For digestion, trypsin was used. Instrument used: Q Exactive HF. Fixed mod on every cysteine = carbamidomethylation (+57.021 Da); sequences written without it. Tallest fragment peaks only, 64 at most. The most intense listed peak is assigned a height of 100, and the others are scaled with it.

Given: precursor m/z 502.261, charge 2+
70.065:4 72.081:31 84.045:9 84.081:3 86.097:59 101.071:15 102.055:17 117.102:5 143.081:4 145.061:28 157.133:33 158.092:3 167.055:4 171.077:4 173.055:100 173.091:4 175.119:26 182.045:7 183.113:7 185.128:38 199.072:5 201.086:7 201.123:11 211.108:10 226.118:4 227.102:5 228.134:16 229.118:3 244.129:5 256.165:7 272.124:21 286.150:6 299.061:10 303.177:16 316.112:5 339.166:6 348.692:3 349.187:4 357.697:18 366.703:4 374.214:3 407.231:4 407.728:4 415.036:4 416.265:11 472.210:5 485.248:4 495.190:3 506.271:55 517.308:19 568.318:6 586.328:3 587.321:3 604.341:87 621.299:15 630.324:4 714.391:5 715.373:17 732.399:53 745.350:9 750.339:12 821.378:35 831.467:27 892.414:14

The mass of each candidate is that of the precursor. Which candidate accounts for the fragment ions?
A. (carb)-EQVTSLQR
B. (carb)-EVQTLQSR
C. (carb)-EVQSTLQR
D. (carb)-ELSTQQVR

(C)
Compare the matched b and y ions: 6 for A, 7 for B, 10 for C and 3 for D.

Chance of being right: 90%
Peak labels: y1 = 175.119, y2 = 303.177, y3 = 416.265, y4 = 517.308, y5 = 604.341, y6 = 732.399, y6++ = 366.703, y7 = 831.467, b1 = 173.055, b2 = 272.124, y1-NH3 = 158.092, y2-NH3 = 286.150, y5-H2O = 586.328, y6-H2O = 714.391, y6-NH3 = 715.373, y6-H2O++ = 357.697, y7-H2O++ = 407.231, y7-NH3++ = 407.728, a1 = 145.061, a2 = 244.129, internal VQ = 228.134, imm V = 72.081, imm E-H2O = 84.045, imm L/I = 86.097, imm Q = 101.071, imm E = 102.055